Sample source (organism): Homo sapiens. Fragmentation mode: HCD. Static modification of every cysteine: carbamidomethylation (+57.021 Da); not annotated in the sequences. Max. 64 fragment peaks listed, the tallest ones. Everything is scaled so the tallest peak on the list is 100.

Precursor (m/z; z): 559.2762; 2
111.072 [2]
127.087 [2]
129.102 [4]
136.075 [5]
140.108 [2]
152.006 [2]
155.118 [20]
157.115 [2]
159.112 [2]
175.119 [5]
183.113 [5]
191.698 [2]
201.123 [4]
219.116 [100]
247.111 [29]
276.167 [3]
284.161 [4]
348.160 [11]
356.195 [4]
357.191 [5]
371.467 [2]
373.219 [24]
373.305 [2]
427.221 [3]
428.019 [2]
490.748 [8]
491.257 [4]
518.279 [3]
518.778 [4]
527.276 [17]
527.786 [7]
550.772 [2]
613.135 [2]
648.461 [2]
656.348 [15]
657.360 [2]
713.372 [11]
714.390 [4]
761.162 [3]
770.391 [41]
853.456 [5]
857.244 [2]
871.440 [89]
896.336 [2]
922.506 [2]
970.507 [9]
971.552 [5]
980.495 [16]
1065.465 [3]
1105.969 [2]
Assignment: M[+15.9949]VTGGPWPTR
Certainty: 99%
PTMs: oxidation on M1
Calculated mass: 1116.5386 Da
Bonds covered: 8 of 9
Observed mass: 1116.538 Da
Order not shown by the fragments: P6-W7
Assignments: {"175.119": "y1", "276.167": "y2", "373.219": "y3", "656.348": "y5", "713.372": "y6", "357.191": "y6++", "770.391": "y7", "871.440": "y8", "970.507": "y9", "247.111": "b2", "348.160": "b3", "356.195": "y3-NH3", "427.221": "y8-H2O++", "183.113": "b2-CH4SO", "284.161": "b3-CH4SO", "219.116": "a2", "527.276": "p-CH4SO++", "201.123": "internal VT"}